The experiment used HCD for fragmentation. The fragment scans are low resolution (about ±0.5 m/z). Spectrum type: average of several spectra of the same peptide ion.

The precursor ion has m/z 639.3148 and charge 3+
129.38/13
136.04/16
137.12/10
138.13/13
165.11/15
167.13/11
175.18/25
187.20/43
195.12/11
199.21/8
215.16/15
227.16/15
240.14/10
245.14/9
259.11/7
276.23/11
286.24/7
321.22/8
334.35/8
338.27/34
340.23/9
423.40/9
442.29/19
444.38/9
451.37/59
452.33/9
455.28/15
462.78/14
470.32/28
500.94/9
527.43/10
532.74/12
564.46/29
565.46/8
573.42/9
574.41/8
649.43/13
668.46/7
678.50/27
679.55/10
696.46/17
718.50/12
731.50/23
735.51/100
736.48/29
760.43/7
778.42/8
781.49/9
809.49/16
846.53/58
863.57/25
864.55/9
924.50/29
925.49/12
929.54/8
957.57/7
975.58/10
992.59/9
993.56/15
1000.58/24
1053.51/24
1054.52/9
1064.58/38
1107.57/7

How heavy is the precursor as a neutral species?
Multiplying (m/z − 1.00728) by 3 gives a neutral mass of 1914.923 Da.

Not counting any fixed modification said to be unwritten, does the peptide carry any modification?
No.

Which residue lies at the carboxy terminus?
It is arginine (R).

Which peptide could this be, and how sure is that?
FQGHPEIDEQGNILYR, 0.99

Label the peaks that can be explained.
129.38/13 ?
136.04/16 imm(Y)
137.12/10 ?
138.13/13 ?
165.11/15 ?
167.13/11 ?
175.18/25 y1
187.20/43 ?
195.12/11 ?
199.21/8 ?
215.16/15 ?
227.16/15 ?
240.14/10 ?
245.14/9 ?
259.11/7 b2-NH3
276.23/11 b2
286.24/7 ?
321.22/8 y2-NH3
334.35/8 ?
338.27/34 y2
340.23/9 ?
423.40/9 ?
442.29/19 a4
444.38/9 ?
451.37/59 y3
452.33/9 ?
455.28/15 ?
462.78/14 b8++
470.32/28 b4
500.94/9 ?
527.43/10 b9++
532.74/12 ?
564.46/29 y4
565.46/8 y4 isotope
573.42/9 ?
574.41/8 ?
649.43/13 ?
668.46/7 ?
678.50/27 y5
679.55/10 y5 isotope
696.46/17 b6
718.50/12 y6-NH3
731.50/23 ?
735.51/100 y6
736.48/29 y6 isotope
760.43/7 ?
778.42/8 ?
781.49/9 ?
809.49/16 b7
846.53/58 y7-NH3
863.57/25 y7
864.55/9 y7 isotope
924.50/29 b8
925.49/12 b8 isotope
929.54/8 ?
957.57/7 ?
975.58/10 y8-NH3
992.59/9 y8
993.56/15 ?
1000.58/24 ?
1053.51/24 b9
1054.52/9 b9 isotope
1064.58/38 ?
1107.57/7 y9

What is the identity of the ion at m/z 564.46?
m/z 564.46 is assigned as y4, that is, the last 4 residues (ILYR), charge 1+.

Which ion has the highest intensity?
The peak at m/z 735.51 comes from y6, that is, the last 6 residues (GNILYR), charge 1+.

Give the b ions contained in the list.
b2, b4, b6, b7, b8 and b9.

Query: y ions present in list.
y1, y2, y3, y4, y5, y6, y7, y8 and y9.